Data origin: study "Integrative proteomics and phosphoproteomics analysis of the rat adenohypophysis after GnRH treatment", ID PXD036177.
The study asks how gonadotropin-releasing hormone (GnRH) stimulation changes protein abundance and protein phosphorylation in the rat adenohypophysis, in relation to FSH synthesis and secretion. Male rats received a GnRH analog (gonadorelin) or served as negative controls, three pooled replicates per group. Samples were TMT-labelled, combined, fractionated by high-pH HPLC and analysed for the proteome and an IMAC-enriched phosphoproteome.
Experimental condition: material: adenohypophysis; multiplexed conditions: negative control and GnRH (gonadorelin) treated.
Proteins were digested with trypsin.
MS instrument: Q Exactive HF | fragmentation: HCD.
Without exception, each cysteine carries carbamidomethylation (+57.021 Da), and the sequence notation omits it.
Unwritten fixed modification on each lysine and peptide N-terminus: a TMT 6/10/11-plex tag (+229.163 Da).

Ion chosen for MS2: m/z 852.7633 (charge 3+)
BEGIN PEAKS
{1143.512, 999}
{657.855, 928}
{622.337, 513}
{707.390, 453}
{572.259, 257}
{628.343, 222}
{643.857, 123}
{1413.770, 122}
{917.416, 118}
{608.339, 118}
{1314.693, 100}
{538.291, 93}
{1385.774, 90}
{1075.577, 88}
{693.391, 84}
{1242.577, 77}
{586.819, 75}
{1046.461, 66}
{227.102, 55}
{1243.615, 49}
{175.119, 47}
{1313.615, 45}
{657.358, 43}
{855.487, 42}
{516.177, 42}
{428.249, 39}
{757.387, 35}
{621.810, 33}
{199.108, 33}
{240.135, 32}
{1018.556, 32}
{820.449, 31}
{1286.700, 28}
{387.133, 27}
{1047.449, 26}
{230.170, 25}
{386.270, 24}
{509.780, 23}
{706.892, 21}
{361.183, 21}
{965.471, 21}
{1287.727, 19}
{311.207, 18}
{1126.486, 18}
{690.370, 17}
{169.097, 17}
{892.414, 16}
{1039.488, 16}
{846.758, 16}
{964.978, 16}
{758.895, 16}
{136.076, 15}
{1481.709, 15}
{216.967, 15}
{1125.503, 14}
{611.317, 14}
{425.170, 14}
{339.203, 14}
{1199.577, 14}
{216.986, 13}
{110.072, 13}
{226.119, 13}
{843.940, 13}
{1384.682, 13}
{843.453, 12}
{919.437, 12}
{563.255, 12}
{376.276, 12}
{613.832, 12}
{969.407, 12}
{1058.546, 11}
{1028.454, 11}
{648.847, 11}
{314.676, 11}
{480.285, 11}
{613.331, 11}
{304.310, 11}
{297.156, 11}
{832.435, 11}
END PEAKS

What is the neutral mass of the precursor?
2555.268 Da, calculated as (m/z − 1.00728) × 3.

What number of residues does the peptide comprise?
Peptide length = 22 residues.

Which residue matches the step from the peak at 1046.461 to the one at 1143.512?
With a residue mass of 97.053, proline (P) matches the gap of 97.051.

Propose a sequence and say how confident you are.
RPVSGEYGPAAVPECEPGLGER (prob. 99%)

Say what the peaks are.
y1 (175.119), y3 (361.183), y6 (628.343), y6(2+) (314.676), y7 (757.387), y8 (917.416), y9 (1046.461), y10 (1143.512), y10(2+) (572.259), y11 (1242.577), y12 (1313.615), y14 (1481.709), b1 (386.270), b6 (855.487), b6(2+) (428.249), b7 (1018.556), b7(2+) (509.780), b8 (1075.577), b8(2+) (538.291), b9(2+) (586.819), b10(2+) (622.337), b11 (1314.693), b11(2+) (657.855), b12 (1413.770), b12(2+) (707.390), b16(2+) (964.978), y6-17 (611.317), y9-18 (1028.454), y10-18 (1125.503), y10-17 (1126.486), y10-18(2+) (563.255), b8-17 (1058.546), b10-18(2+) (613.331), b11-18(2+) (648.847), a11 (1286.700), a12 (1385.774), parent-18(3+) (846.758), int(PA) (169.097), int(PE-28) (199.108), int(GPA) (226.119), int(PE) (227.102), int(PAA) (240.135), int(GPAA) (297.156), int(PAAV) (339.203), int(PEC) (387.133), int(PECE) (516.177), Y immonium (136.076), whole tag (230.170), b10-18(2+) iso1 (613.832)

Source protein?
Family with sequence similarity 169, member A (Fam169a, A0A8I6G2A6), residues 278 to 299.